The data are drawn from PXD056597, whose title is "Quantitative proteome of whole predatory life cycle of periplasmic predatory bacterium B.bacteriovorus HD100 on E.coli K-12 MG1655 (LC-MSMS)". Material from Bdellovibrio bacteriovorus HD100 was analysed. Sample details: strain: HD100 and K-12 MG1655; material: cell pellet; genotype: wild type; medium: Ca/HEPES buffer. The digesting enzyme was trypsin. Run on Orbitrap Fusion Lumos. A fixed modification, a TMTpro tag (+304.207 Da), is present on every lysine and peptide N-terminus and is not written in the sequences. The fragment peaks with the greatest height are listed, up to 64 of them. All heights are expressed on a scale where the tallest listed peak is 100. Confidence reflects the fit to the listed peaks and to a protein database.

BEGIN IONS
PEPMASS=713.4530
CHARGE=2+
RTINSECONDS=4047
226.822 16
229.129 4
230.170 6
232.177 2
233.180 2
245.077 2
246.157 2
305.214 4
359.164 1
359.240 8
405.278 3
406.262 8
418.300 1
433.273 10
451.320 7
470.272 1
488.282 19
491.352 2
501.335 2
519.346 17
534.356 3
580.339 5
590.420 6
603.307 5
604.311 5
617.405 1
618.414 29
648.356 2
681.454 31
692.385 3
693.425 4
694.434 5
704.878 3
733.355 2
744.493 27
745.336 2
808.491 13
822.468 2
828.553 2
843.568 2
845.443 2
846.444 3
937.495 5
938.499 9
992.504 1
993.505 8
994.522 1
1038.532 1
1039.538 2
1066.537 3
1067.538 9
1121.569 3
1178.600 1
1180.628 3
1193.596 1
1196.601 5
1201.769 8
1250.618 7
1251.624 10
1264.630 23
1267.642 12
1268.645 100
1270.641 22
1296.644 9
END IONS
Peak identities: [(451.320, "y1 +K"), (808.491, "y4 +PLM[+15.9949]"), (406.262, "b1 +T"), (519.346, "b2 +L"), (618.414, "b3 +V"), (828.553, "b5 +PL"), (534.356, "y2-64"), (744.493, "y4-64"), (843.568, "y5-64"), (501.335, "b2-18"), (491.352, "a2"), (590.420, "a3"), (681.454, "prec-64^2"), (305.214, "cleaved tag")]
Top hit: TLVPLM[+15.9949]K
Confidence: good
Formula: C53[13C]14H118N10[15N]4O16S | Explained intensity: 30% | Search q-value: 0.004 | Protein: Glutamate--tRNA ligase (gltX, Q6MKR6) | Protein positions: 469-475 | Neutral mass: 1424.891 Da | Order taken from the database: P4-L5
Probable second peptide in the scan: QFLEDELAR [z=2] - y2 246.157, y3 359.240, y4 488.282, b2 580.339, y5 603.307, b3 693.425, b4 822.468, b5 937.495, y8 992.504, b6 1066.537